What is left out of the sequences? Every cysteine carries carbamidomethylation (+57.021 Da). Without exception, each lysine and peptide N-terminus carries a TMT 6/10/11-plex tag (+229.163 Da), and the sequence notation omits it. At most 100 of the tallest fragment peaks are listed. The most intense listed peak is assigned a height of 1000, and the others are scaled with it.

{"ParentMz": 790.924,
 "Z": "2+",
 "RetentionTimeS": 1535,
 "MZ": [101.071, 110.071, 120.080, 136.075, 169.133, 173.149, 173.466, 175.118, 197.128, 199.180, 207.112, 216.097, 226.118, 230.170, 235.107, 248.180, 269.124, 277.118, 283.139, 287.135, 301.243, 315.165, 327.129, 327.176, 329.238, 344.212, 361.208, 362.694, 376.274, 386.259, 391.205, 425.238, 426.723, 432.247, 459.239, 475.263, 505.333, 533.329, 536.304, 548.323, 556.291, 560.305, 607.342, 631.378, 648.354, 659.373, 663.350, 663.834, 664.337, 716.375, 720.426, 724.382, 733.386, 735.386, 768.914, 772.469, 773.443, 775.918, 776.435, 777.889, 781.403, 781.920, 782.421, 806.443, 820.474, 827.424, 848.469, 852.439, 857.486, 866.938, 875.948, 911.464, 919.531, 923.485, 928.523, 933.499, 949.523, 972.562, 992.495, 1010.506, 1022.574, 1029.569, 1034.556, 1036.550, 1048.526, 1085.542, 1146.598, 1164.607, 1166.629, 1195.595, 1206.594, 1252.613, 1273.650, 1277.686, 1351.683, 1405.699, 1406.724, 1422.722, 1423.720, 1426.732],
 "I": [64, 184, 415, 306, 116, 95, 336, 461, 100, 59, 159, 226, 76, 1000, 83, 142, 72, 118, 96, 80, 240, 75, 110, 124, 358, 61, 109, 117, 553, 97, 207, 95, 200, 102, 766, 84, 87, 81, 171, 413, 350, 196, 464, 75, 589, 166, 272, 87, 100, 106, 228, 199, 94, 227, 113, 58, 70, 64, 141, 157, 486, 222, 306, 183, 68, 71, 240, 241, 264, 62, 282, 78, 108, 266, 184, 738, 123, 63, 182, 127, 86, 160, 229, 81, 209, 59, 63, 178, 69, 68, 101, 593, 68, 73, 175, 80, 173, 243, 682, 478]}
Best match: VGFDSITSQIER, firm, 99%
Modified residues: only the fixed ones; Calculated monoisotopic mass: 1579.8409 Da; Matched intensity: 34%; Protein match: Putative GTP binding protein (CTHT_0001700, G0RZ49); Organism: Chaetomium thermophilum; Precursor neutral mass: 1579.833 Da
Fragment ions: 175.118 -> y1, 733.386 -> y6, 933.499 -> y8, 1048.526 -> y9, 1195.595 -> y10, 1252.613 -> y11, 329.238 -> b1, 386.259 -> b2, 533.329 -> b3, 648.354 -> b4, 735.386 -> b5, 848.469 -> b6, 949.523 -> b7, 1036.550 -> b8, 1164.607 -> b9, 1277.686 -> b10, 1406.724 -> b11, 287.135 -> y2-17, 1146.598 -> b9-18, 301.243 -> a1, 505.333 -> a3, 820.474 -> a6, 781.920 -> precursor-18(2+), 101.071 -> imm Q, 120.080 -> imm F, 230.170 -> intact tag, 782.421 -> precursor-18(2+) isotope

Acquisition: This one is from Thermochaetoides thermophila. Sample details: strain: CGMCC 3.17990; material: mycelium; medium: CCM medium; time: 3 days growth; temperature: 30, 50 and 55 °C mixed in one TMT set; fraction: 3. Digestion: trypsin. Fragment spectra were generated by HCD and measured on Q Exactive Plus.